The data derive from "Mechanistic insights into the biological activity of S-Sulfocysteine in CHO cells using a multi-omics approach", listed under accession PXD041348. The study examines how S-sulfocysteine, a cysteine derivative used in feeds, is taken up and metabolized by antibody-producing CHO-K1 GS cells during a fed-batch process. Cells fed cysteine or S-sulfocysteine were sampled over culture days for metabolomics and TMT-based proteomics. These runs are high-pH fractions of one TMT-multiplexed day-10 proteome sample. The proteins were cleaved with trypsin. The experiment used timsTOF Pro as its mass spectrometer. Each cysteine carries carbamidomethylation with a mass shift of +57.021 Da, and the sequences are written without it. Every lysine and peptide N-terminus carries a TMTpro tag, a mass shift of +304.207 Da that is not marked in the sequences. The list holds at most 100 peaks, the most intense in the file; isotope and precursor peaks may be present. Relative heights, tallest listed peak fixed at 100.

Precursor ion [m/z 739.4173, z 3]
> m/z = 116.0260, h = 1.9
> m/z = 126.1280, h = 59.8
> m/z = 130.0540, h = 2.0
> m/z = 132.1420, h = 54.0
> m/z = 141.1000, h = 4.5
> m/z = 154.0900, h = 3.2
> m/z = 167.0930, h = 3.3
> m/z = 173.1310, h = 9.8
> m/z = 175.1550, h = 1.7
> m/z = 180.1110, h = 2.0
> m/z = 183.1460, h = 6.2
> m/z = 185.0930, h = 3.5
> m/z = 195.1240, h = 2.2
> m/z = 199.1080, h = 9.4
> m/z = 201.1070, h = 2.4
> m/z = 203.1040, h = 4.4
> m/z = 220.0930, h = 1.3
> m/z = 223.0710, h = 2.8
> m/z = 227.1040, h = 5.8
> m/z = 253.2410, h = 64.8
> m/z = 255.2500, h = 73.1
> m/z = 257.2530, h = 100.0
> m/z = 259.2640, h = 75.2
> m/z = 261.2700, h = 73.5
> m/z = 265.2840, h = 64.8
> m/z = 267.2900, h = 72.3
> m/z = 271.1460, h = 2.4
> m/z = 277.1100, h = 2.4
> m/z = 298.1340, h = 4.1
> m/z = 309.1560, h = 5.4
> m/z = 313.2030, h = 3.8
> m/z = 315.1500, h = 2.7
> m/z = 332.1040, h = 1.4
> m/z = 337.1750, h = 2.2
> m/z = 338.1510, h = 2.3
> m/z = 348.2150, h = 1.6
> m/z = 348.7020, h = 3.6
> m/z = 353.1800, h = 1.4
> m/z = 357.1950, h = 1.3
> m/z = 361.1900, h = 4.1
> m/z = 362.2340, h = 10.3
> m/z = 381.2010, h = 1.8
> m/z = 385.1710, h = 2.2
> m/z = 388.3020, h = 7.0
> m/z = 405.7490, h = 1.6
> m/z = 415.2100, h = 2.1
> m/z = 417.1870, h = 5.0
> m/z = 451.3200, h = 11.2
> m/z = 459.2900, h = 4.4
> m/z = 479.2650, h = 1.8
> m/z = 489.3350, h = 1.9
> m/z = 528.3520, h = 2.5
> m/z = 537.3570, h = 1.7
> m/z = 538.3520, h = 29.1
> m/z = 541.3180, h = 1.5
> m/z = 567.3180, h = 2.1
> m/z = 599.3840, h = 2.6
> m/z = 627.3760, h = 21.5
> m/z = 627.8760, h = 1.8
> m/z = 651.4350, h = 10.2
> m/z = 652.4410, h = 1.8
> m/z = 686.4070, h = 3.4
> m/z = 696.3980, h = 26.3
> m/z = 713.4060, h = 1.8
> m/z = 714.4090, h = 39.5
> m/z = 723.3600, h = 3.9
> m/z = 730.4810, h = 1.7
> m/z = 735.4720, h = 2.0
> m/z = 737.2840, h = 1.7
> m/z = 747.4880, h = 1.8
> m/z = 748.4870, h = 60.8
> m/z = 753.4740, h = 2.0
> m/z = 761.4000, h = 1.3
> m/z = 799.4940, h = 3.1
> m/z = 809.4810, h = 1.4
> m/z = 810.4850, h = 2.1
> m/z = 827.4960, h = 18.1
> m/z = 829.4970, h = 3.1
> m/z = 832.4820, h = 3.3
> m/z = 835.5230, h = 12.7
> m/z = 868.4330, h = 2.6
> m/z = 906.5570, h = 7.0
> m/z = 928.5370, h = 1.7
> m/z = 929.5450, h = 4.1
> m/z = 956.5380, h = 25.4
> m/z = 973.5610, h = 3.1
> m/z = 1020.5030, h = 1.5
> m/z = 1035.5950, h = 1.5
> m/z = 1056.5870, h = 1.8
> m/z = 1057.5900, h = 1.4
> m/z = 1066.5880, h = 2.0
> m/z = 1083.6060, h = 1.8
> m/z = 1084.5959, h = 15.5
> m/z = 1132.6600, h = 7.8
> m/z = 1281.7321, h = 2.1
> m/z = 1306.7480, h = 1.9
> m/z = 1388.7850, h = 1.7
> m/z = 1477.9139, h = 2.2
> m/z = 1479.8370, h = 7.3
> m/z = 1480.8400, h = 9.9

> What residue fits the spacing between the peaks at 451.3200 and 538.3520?
Spacing 87.0320 -> serine (S), residue mass 87.0320.

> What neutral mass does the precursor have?
Neutral mass: 2215.230 Da; formula: (m/z − 1.00728) × 3.

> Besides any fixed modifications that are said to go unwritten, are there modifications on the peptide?
No modification to report.

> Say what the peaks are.
y1 +K (451.3200); y2 +S (538.3520); y3 +I (651.4350); y4 +P (748.4870); y5 +S (835.5230); y6 +A (906.5570); y7 +E (1035.5950); y8 +P (1132.6600); b1 +G (362.2340); b2 +P (459.2900); b4 +PA (627.3760); b5 +S (714.4090); b6 +L (827.4960); b7 +E (956.5380); b8 +Q (1084.5959); y4-H2O (730.4810); b5-H2O (696.3980); b6-H2O (809.4810); b8-H2O (1066.5880); a3 (528.3520); a4 (599.3840); a6 (799.4940); a7 (928.5370); int(PPAS) (353.1800); int(PEAS) (385.1710); reporter (126.1280); reporter (132.1420); y3+i (652.4410)

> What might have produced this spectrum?
1. GPPASLEQPEASPISK, 0.99